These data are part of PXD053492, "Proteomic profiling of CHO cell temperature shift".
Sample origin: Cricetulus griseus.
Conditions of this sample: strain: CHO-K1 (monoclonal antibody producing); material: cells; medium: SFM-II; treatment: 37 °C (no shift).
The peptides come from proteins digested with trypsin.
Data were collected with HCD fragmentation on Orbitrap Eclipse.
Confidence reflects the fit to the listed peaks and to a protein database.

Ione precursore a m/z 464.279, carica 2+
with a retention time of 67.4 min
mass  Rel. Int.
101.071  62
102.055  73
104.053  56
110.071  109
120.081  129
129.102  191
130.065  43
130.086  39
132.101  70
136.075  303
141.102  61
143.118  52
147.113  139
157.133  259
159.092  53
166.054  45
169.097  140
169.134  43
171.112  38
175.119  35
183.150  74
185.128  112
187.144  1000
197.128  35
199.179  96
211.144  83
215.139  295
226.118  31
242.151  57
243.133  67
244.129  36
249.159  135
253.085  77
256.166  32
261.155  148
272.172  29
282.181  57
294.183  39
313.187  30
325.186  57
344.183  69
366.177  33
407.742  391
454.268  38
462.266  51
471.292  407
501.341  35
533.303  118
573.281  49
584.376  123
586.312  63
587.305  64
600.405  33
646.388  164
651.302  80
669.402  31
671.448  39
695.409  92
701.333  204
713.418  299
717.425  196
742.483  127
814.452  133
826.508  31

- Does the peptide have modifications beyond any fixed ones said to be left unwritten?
  No, none to report.

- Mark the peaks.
    102.06 immonium E
  129.10 y1-H2O
  130.09 y1-NH3
  147.11 y1
  187.14 a2
  197.13 b2-H2O
  215.14 b2
  244.13 y2-NH3
  261.16 y2
  325.19 internal PLN
  344.18 b3
  454.27 y4-NH3
  471.29 y4
  584.38 y5
  695.41 y6-H2O
  713.42 y6
  826.51 y7

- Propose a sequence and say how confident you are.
    TLELPLNK	very strong, 99%

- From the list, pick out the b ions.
  b2 and b3.

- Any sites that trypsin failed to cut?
  Zero.